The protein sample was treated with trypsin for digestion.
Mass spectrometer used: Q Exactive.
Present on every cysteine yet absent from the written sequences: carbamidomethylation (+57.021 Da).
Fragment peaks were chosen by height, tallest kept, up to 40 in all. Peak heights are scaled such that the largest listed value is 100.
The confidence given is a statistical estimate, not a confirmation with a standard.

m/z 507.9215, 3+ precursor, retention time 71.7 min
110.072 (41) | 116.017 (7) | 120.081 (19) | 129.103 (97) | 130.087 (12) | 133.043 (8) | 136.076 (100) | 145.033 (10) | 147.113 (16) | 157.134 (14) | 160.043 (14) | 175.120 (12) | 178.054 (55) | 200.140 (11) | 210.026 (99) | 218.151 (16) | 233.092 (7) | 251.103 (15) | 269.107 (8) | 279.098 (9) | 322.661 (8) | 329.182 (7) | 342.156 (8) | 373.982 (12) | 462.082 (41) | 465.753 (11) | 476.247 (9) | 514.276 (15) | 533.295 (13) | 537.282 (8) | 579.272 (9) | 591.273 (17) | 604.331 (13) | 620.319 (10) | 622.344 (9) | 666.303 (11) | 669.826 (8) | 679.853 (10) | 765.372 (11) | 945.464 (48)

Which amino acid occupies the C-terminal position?
Arginine, written R.

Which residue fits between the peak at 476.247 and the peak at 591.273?
gap=115.026; residue=aspartate (D); residue mass=115.027

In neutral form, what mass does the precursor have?
From (m/z − 1.00728) × 3 we get 1520.743 Da.

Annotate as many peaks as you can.
175.120,y1
476.247,y4
591.273,y5
945.464,y9
537.282,y10 2+
622.344,y12 2+
679.853,y13 2+
279.098,b2
251.103,a2
136.076,immonium Y

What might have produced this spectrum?
YDGLKPGSLDAETR (near certain)